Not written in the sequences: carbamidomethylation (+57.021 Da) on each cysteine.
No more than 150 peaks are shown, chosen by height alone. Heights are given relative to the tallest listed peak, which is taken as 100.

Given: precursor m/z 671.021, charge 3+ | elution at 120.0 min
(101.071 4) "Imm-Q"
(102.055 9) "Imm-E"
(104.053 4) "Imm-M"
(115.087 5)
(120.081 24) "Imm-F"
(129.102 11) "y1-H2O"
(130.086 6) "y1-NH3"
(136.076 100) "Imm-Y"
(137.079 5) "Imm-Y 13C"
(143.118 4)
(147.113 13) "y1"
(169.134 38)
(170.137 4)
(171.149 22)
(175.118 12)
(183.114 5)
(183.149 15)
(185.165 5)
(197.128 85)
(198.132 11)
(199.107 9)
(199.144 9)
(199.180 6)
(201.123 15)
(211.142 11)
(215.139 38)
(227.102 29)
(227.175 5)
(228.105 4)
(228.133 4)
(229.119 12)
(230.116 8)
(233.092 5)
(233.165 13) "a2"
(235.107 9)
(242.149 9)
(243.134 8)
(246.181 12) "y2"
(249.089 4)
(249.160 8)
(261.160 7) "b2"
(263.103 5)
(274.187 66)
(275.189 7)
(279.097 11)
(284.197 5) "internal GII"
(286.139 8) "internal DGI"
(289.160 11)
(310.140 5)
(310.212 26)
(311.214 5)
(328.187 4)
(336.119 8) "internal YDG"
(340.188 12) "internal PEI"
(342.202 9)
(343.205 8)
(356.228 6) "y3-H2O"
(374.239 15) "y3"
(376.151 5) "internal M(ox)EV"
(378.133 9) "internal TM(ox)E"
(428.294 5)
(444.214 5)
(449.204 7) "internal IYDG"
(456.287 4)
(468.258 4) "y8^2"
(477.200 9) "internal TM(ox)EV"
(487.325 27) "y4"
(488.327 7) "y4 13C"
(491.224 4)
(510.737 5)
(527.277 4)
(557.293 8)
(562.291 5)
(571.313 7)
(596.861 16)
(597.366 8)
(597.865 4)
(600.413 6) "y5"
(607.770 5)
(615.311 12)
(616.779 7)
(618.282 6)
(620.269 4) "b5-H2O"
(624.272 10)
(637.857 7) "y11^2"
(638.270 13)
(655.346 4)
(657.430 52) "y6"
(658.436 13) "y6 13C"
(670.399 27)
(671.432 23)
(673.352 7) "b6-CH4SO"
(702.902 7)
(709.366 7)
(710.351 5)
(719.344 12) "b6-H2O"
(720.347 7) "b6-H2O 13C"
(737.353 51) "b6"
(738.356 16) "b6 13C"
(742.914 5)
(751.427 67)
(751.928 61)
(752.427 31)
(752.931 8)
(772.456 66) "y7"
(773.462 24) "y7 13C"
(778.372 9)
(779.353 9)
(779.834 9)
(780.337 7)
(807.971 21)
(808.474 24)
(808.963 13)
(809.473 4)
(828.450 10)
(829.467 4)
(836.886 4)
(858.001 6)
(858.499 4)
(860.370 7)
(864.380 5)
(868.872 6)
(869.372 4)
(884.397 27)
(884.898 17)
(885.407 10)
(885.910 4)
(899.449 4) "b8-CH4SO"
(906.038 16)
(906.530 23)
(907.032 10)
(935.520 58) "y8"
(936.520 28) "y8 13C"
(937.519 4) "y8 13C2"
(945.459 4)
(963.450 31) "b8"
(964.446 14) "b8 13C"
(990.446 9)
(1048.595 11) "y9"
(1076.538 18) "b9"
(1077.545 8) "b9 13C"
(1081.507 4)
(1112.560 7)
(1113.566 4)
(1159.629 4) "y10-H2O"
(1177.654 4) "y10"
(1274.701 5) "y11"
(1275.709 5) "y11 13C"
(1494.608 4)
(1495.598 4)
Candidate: LFTM(ox)EVPEIYDGIIQVK
How sure: 99%
Next best: n/a
Mods: oxidation on M4; Elemental formula: C93H147N19O28S; Bonds covered: 12 of 16; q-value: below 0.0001; Observed mass: 2010.041 Da; Order not fixed by the main ion series: L1-F2, T3-V6

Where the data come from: Proteins were digested with trypsin. Precursors were fragmented using HCD; instrument: Orbitrap Exploris 480.